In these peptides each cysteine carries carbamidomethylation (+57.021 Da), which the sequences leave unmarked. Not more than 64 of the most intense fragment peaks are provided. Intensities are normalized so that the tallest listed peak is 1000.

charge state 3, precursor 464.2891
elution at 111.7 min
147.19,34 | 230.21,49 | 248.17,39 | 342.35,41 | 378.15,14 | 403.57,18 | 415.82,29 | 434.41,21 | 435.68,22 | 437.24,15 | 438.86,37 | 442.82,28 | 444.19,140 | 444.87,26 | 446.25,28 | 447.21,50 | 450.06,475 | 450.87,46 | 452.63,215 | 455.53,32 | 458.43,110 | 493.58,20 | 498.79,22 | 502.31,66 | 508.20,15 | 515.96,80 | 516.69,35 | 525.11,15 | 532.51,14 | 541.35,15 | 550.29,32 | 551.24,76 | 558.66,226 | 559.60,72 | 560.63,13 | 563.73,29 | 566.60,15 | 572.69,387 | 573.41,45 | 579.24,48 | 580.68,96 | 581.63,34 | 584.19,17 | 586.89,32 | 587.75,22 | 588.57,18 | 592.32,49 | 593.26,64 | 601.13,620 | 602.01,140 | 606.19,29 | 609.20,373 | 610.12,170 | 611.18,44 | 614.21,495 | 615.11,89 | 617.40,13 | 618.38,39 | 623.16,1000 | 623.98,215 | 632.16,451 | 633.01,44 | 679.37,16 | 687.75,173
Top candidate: (carb)-ITLRRFTVLTK
P(correct): 70%
Fragment annotation:
147.19,34 [y1] | 230.21,49 [n/a] | 248.17,39 [y2] | 342.35,41 [b5^2+] | 378.15,14 [n/a] | 403.57,18 [n/a] | 415.82,29 [n/a] | 434.41,21 [n/a] | 435.68,22 [n/a] | 437.24,15 [n/a] | 438.86,37 [n/a] | 442.82,28 [n/a] | 444.19,140 [n/a] | 444.87,26 [n/a] | 446.25,28 [n/a] | 447.21,50 [n/a] | 450.06,475 [n/a] | 450.87,46 [n/a] | 452.63,215 [n/a] | 455.53,32 [n/a] | 458.43,110 [p-H2O^3+] | 493.58,20 [n/a] | 498.79,22 [n/a] | 502.31,66 [n/a] | 508.20,15 [n/a] | 515.96,80 [b8^2+] | 516.69,35 [n/a] | 525.11,15 [n/a] | 532.51,14 [n/a] | 541.35,15 [n/a] | 550.29,32 [n/a] | 551.24,76 [n/a] | 558.66,226 [y9-H2O^2+ or y9-NH3^2+] | 559.60,72 [n/a] | 560.63,13 [n/a] | 563.73,29 [n/a] | 566.60,15 [n/a] | 572.69,387 [b9^2+] | 573.41,45 [n/a] | 579.24,48 [n/a] | 580.68,96 [n/a] | 581.63,34 [n/a] | 584.19,17 [n/a] | 586.89,32 [n/a] | 587.75,22 [n/a] | 588.57,18 [n/a] | 592.32,49 [n/a] | 593.26,64 [n/a] | 601.13,620 [n/a] | 602.01,140 [n/a] | 606.19,29 [n/a] | 609.20,373 [n/a] | 610.12,170 [n/a] | 611.18,44 [n/a] | 614.21,495 [n/a] | 615.11,89 [n/a] | 617.40,13 [n/a] | 618.38,39 [n/a] | 623.16,1000 [b10^2+] | 623.98,215 [n/a] | 632.16,451 [n/a] | 633.01,44 [n/a] | 679.37,16 [n/a] | 687.75,173 [n/a]

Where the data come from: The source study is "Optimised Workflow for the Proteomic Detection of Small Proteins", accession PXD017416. The sample derives from Bacillus subtilis subsp. subtilis str. 168. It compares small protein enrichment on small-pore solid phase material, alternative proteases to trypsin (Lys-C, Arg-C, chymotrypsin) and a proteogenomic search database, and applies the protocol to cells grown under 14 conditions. Sample conditions: strain: 168 trp+; material: cells; extract: Lys-C digest; method: LTQ Orbitrap Elite, CID. Protein cleavage by trypsin. The experiment used CID for fragmentation. Fragment masses are of low resolution, good to about 0.5 m/z.